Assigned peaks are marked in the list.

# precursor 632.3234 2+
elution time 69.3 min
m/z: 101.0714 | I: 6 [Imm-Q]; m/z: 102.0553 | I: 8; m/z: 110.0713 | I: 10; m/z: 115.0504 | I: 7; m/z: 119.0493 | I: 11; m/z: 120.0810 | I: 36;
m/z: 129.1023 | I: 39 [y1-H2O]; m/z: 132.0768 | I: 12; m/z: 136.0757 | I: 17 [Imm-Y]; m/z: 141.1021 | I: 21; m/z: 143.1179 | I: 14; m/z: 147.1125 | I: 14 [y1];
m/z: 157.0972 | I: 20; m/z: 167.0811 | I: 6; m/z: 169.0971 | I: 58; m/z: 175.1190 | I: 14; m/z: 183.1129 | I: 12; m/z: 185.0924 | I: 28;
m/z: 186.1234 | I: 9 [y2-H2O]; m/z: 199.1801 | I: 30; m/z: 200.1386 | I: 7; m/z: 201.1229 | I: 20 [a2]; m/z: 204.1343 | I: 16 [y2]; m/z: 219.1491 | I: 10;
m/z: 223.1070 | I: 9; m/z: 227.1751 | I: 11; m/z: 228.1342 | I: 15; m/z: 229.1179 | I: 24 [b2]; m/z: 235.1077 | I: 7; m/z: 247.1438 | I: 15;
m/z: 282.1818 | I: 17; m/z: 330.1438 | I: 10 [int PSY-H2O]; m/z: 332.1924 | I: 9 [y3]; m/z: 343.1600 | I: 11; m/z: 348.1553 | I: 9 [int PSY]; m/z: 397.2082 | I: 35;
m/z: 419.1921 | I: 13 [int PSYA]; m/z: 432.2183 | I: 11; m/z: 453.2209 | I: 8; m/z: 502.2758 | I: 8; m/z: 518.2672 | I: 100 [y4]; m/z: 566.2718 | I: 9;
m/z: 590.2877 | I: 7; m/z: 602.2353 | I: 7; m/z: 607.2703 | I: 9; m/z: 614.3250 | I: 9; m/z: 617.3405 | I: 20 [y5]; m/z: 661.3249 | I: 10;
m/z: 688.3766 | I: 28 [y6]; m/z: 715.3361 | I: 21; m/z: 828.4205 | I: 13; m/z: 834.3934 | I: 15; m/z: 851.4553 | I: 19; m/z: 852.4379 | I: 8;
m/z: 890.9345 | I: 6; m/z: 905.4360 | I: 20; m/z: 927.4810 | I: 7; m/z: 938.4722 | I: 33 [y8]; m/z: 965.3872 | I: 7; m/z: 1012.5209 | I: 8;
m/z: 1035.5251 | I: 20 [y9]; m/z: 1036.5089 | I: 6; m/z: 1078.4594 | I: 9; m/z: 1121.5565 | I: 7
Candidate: LDPSYAVWQGK
Reliability: 99%
PTMs: none | Molecular formula: C59H86N14O17 | Error: +2.1 ppm | Bonds covered: 8 of 10 | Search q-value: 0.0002 | From protein: Xaa-Pro dipeptidase (AXG93_4448s1270, A0A176VE68) | Observed mass: 1262.632 Da

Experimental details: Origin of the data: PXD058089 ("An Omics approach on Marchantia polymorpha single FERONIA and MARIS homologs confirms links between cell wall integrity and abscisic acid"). The sample material stems from Marchantia polymorpha. Conditions of this sample: run type: fraction series; material: thallus with rhizoids; pooled conditions: Tak-1, Tak-2, Mpfer-1, Mpmri-1; extract: strong cation exchange fractionation; fraction: SCX fraction 7. Proteins were proteolysed with trypsin. Instrument and fragmentation method: Q Exactive Plus, HCD.